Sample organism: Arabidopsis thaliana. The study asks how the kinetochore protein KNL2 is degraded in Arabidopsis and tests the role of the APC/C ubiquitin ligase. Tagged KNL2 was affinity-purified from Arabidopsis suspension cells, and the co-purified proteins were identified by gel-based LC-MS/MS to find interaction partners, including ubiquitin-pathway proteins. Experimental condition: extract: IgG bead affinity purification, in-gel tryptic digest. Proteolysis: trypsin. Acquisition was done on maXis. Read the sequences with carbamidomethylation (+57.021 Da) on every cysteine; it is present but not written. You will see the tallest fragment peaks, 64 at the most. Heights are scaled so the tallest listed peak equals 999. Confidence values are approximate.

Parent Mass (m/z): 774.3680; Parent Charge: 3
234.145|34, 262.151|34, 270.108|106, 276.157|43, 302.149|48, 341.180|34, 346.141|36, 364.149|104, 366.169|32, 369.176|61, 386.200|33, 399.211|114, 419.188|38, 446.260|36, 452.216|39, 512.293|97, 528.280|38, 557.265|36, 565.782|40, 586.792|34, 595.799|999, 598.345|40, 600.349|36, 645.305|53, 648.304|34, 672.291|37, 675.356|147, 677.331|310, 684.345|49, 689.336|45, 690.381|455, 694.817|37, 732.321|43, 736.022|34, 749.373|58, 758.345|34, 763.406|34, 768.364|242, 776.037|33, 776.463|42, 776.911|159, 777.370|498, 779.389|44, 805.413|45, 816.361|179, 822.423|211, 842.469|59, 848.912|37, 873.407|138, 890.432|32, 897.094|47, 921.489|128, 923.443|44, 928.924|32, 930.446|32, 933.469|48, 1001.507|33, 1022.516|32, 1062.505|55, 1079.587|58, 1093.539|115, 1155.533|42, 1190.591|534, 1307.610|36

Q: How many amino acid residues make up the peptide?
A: Residue count: 19.

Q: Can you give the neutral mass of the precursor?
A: (m/z − 1.00728) × 3 = 2320.082 Da.

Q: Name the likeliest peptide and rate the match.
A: DRPVEFEKEEEQDPFGLEK
Estimated confidence: firm, 99%

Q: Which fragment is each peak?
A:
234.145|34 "unknown", 262.151|34 "unknown", 270.108|106 "unknown", 276.157|43 "y2", 302.149|48 "internal-PFG", 341.180|34 "unknown", 346.141|36 "unknown", 364.149|104 "unknown", 366.169|32 "unknown", 369.176|61 "unknown", 386.200|33 "unknown", 399.211|114 "unknown", 419.188|38 "unknown", 446.260|36 "y4", 452.216|39 "unknown", 512.293|97 "unknown", 528.280|38 "unknown", 557.265|36 "b9-NH3^2", 565.782|40 "b9^2", 586.792|34 "unknown", 595.799|999 "unknown", 598.345|40 "unknown", 600.349|36 "unknown", 645.305|53 "unknown", 648.304|34 "unknown", 672.291|37 "unknown", 675.356|147 "unknown", 677.331|310 "unknown", 684.345|49 "unknown", 689.336|45 "unknown", 690.381|455 "y6", 694.817|37 "b11^2", 732.321|43 "unknown", 736.022|34 "y18^3", 749.373|58 "unknown", 758.345|34 "unknown", 763.406|34 "unknown", 768.364|242 "prec-H2O^3", 776.037|33 "unknown", 776.463|42 "unknown", 776.911|159 "unknown", 777.370|498 "unknown", 779.389|44 "unknown", 805.413|45 "y7", 816.361|179 "b13^2", 822.423|211 "unknown", 842.469|59 "unknown", 848.912|37 "unknown", 873.407|138 "b7", 890.432|32 "unknown", 897.094|47 "unknown", 921.489|128 "unknown", 923.443|44 "unknown", 928.924|32 "unknown", 930.446|32 "unknown", 933.469|48 "y8", 1001.507|33 "b8", 1022.516|32 "unknown", 1062.505|55 "y9", 1079.587|58 "unknown", 1093.539|115 "unknown", 1155.533|42 "unknown", 1190.591|534 "unknown", 1307.610|36 "unknown"